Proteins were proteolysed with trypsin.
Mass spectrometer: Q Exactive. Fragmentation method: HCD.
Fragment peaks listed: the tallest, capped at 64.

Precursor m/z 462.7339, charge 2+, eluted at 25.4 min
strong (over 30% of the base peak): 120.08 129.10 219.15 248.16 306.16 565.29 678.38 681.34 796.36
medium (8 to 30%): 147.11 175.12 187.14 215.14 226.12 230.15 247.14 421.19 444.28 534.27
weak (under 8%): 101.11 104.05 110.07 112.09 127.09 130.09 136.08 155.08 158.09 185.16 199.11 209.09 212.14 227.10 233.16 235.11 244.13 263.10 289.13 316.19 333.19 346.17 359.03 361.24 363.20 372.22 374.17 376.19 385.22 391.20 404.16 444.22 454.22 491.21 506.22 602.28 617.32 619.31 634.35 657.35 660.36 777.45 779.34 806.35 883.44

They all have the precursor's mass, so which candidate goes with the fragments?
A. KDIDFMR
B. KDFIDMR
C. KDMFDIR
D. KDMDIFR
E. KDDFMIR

Candidate B: KDFIDMR.

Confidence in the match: high, 99%
Annotation: a1 = 101.11 | Imm-M = 104.05 | Imm-R-NH3 = 112.09 | Imm-F = 120.08 | y1-NH3 = 158.09 | y1 = 175.12 | b2-H2O = 226.12 | b2-NH3 = 227.10 | internal-DF-CO = 235.11 | b2 = 244.13 | internal-DF = 263.10 | y2-NH3 = 289.13 | y2 = 306.16 | a3 = 363.20 | b3-NH3 = 374.17 | internal-DFI = 376.19 | b3 = 391.20 | y3-NH3 = 404.16 | y3 = 421.19 | prec-NH3++ = 454.22 | internal-DFID = 491.21 | y4 = 534.27 | b5-NH3 = 602.28 | b5 = 619.31 | y5 = 681.34 | y6-NH3 = 779.34 | y6 = 796.36